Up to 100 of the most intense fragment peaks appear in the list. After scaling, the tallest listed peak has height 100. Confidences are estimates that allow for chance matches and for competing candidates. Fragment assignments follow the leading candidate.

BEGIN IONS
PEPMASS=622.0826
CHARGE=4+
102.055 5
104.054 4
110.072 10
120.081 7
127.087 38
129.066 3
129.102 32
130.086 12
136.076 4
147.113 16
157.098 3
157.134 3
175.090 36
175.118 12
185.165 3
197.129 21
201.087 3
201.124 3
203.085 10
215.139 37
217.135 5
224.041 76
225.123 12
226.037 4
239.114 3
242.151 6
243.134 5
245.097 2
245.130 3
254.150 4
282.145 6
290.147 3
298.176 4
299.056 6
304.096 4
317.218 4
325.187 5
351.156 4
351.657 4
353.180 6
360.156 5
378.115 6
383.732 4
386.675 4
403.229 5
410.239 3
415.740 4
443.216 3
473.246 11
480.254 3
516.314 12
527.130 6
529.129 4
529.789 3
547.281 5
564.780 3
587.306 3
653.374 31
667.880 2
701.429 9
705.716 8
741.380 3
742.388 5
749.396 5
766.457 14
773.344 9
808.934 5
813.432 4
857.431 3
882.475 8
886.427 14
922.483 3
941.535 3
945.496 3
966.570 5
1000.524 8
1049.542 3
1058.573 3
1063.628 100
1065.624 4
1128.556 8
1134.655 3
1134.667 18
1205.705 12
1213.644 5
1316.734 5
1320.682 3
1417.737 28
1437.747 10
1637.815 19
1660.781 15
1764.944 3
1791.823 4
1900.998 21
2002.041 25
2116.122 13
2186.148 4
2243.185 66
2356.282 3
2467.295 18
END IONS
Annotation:
y1 +K: 147.113
y3 +AV: 317.218
y6 +IRD: 701.429
y7++ +E: 415.740
y8 +D: 945.496
y8++: 473.246
y9 +I: 1058.573
y9++: 529.789
y10++ +D: 587.306
y11 +F: 1320.682
y12 +P: 1417.737
y14++ +AK: 808.934
y15++ +F: 882.475
y16 +H: 1900.998
y17 +T: 2002.041
y18+++ +L: 705.716
y19 +A: 2186.148
y20 +G: 2243.185
y21 +L: 2356.282
b2 +EL: 243.134
y1-H2O: 129.102
y1-NH3: 130.086
y7-NH3: 813.432
y18-NH3++: 1049.542
b2-H2O: 225.123
b3-H2O: 282.145
b4-H2O: 353.180
b9-H2O: 922.483
b15-H2O: 1637.815
a1: 102.055
a2: 215.139
internal-LGA: 242.151
internal-PFD: 360.156
immonium H: 110.072
immonium F: 120.081
Best hit: ELGALTHFAKPFDIDEIRDAVK
Confidence: 0.99
Modified residues: none | Calculated monoisotopic mass: 2484.3013 Da | Intensity explained: 38% | Protein match: Sporulation initiation phosphotransferase F (spo0F, P06628) | Residues: 95-116 | Order not shown by the fragments: A9-K10, I17-D19, A20-V21

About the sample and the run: The sample was taken from Bacillus subtilis subsp. subtilis str. 168. Experimental condition: strain: 168. Proteins were cut into peptides with trypsin. Spectrometer: Q Exactive.